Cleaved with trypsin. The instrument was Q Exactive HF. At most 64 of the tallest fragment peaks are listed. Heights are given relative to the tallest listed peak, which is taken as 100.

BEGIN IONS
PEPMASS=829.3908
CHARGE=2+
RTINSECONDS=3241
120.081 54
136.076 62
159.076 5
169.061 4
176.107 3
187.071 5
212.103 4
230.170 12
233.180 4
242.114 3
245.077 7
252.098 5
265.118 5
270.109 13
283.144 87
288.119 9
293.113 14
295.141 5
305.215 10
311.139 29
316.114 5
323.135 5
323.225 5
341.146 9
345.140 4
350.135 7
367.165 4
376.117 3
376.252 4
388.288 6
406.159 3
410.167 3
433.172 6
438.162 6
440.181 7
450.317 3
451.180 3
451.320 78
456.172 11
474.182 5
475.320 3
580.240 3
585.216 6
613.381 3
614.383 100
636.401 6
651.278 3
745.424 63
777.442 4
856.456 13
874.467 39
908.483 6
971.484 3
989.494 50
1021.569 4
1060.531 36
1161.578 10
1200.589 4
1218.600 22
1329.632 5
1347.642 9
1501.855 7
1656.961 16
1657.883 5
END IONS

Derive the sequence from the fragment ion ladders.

A neutral mass of 1656.767 Da follows from the precursor at m/z 829.3908 with charge 2+.

y ions, from the C-terminus, starting at water plus a proton (19.018):
y1 451.320: +432.302 = K(+304.21)
y2 614.383: +163.063 = Y
y3 745.424: +131.041 = M
y4 874.467: +129.043 = E
y5 989.494: +115.027 = D
y6 1060.531: +71.037 = A
y7 1161.578: +101.047 = T
y8 1218.600: +57.022 = G
y9 1347.642: +129.042 = E
MH+ exceeds the last y ion by 310.13, corresponding to a gap consistent with F + Y

From a start of one proton (1.007), the b ions read from the N-terminal end:
b2 311.139: +310.132 = a gap consistent with F + Y
b3 440.181: +129.042 = E

That gives <gap 310.132>EGTADEMYK[+304.2071]; these steps do not settle the rest.

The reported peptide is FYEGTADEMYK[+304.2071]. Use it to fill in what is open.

Gap 310.132 -> FY (310.132)
Whole peptide: calculated 1656.767 Da, measured 1656.767.

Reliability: 99%
Ion assignments: 451.32 y1 | 614.38 y2 | 745.42 y3 | 874.47 y4 | 989.49 y5 | 1060.53 y6 | 1161.58 y7 | 1218.60 y8 | 1347.64 y9 | 311.14 b2 | 440.18 b3 | 856.46 y4-H2O | 971.48 y5-H2O | 1200.59 y8-H2O | 1329.63 y9-H2O | 580.24 b5-H2O | 651.28 b6-H2O | 283.14 a2 | 159.08 int GT | 169.06 int EG-H2O | 187.07 int EG | 245.08 int DE | 265.12 int YE-CO | 270.11 int EGT-H2O | 288.12 int EGT | 293.11 int YE | 316.11 int ADE | 345.14 int GTAD | 350.14 int YEG | 376.12 int DEM | 451.18 int YEGT | 120.08 F immonium | 136.08 Y immonium | 305.22 intact tag